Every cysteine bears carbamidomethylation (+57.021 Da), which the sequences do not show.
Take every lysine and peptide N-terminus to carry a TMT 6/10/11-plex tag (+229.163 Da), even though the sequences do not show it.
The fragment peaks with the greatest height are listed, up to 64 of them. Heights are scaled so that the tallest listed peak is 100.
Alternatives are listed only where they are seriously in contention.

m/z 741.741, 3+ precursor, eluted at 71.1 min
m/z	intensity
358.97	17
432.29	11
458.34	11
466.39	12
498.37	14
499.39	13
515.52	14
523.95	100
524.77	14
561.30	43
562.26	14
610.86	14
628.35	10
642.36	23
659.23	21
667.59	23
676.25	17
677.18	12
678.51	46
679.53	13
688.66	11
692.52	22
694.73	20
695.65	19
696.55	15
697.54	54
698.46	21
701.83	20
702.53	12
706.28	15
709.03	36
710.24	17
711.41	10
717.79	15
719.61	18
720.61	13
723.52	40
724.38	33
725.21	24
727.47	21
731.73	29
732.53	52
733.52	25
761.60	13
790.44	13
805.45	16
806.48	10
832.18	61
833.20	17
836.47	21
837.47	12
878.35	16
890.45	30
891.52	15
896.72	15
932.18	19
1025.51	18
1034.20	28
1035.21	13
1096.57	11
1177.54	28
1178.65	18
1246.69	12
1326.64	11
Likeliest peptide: LRPHVVDSSLTIDEAWR
Estimated confidence: 99%
PTMs: only the fixed ones | Elemental formula: C96[13C]4H160N27[15N]O29 | Monoisotopic mass: 2222.2011 Da | Share of listed intensity explained: 33% | Bond coverage: 7 of 16 | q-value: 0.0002 | Observed mass: 2222.201 Da
Marked peaks: 432.29 y3; 466.39 b6++; 523.95 b7++; 561.30 y4; 562.26 y4 M+1; 610.86 b9++; 667.59 b10++; 676.25 y5; 709.03 b11-H2O++; 832.18 b13++; 890.45 y7; 891.52 y7 M+1; 896.72 b14++; 932.18 b15++ or y16-H2O++; 1177.54 y10; 1178.65 y10 M+1

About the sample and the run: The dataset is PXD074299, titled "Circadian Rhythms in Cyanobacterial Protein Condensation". The sample analysed here came from Synechococcus elongatus PCC 7942 = FACHB-805. Recorded for this sample: strain: PCC 7942; time: dawn; extract: soluble supernatant fraction. Proteins were proteolysed with trypsin. MS/MS on Orbitrap Fusion Lumos, fragmentation by CID. Fragments were measured at unit resolution, so match them within 0.5 m/z.